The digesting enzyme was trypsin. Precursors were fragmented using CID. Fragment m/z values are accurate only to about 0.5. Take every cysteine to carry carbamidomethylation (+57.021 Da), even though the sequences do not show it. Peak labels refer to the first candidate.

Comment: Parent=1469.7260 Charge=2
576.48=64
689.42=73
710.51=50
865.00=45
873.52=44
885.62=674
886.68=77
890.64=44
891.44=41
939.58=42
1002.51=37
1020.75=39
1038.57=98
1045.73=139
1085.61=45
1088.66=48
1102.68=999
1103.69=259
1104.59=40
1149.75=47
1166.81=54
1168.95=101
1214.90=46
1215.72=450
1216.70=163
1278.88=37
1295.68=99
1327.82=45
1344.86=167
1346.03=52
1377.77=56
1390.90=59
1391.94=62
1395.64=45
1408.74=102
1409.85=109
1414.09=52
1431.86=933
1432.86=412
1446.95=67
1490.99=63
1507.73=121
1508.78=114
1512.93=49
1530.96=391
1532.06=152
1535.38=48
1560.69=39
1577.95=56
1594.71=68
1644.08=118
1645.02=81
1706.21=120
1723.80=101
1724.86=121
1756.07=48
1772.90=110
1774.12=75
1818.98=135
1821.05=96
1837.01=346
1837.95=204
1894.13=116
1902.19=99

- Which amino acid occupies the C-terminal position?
  Lysine, i.e. K.

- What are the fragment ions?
  576.48 [y5], 689.42 [y6 +I], 885.62 [y8 +PV], 1045.73 [y9 +C], 1102.68 [y10 +G], 1215.72 [y11 +I], 1344.86 [y12 +E], 1431.86 [y13 +S], 1530.96 [y14 +V], 1644.08 [y15 +I], 1772.90 [y16 +E], 1902.19 [y17 +E], 890.64 [b7], 1166.81 [b9 +FE], 1295.68 [b10 +E], 1408.74 [b11 +I], 1507.73 [b12 +V], 1594.71 [b13 +S], 1723.80 [b14 +E], 1837.01 [b15 +I], 1894.13 [b16 +G], 1085.61 [y10-NH3], 1327.82 [y12-NH3], 1512.93 [y14-H2O], 1756.07 [y16-NH3], 710.51 [b6-NH3], 873.52 [b7-NH3], 1020.75 [b8-NH3], 1149.75 [b9-NH3], 1390.90 [b11-H2O], 1391.94 [b11-NH3], 1490.99 [b12-NH3], 1577.95 [b13-NH3], 1818.98 [b15-H2O], 886.68 [y8 13C], 1103.69 [y10 13C], 1216.70 [y11 13C], 1346.03 [y12 13C], 1409.85 [b11 13C], 1432.86 [y13 13C], 1508.78 [b12 13C], 1532.06 [y14 13C], 1645.02 [y15 13C], 1724.86 [b14 13C], 1837.95 [b15 13C]

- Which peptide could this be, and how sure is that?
  - IQEELNYFEEIVSEIGCPVIDVSQK, 0.99